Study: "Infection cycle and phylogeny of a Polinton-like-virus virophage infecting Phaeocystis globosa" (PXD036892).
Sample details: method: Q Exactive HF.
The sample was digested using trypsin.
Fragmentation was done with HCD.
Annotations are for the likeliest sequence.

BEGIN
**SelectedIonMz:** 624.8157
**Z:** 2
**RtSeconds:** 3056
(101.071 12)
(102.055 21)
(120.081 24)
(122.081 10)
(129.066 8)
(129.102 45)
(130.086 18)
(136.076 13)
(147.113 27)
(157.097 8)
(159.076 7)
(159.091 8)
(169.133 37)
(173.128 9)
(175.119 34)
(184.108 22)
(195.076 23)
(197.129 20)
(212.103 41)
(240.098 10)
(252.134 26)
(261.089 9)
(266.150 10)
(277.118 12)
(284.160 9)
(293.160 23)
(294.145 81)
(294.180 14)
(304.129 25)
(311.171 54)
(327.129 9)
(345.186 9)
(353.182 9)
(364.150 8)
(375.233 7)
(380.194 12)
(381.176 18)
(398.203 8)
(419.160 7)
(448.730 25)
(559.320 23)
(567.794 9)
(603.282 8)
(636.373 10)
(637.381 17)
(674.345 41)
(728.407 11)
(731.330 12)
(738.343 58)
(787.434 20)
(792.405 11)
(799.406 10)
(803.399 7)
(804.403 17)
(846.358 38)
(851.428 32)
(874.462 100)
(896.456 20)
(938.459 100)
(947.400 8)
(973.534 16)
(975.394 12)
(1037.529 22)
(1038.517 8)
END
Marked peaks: 175.119 = y1, 375.233 = y3, 738.343 = y6, 851.428 = y7, 938.459 = y8, 1037.529 = y9, 567.794 = y10^2, 212.103 = b2, 311.171 = b3, 398.203 = b4, 559.320 = y5-CH4SO, 674.345 = y6-CH4SO, 787.434 = y7-CH4SO, 874.462 = y8-CH4SO, 973.534 = y9-CH4SO, 195.076 = b2-NH3, 293.160 = b3-H2O, 294.145 = b3-NH3, 380.194 = b4-H2O, 381.176 = b4-NH3, 184.108 = a2, 266.150 = internal PVS-H2O, 284.160 = internal PVS
Match: NPVSLDTM[+15.9949]SIR
Probability correct: 0.99
Mods: oxidation on M8
Elemental formula: C51H89N15O19S
Calculated mass: 1247.6180 Da
Precursor mass error: -0.9 ppm
Bonds covered: 7 of 10
Source protein: Small nuclear ribonucleoprotein Sm D1 (PANT1444_LOCUS1048, A0A7S0H687)
Position in protein: 51-61
Precursor neutral mass: 1247.617 Da
Order not fixed by the main ion series: D6-M8, S9-I10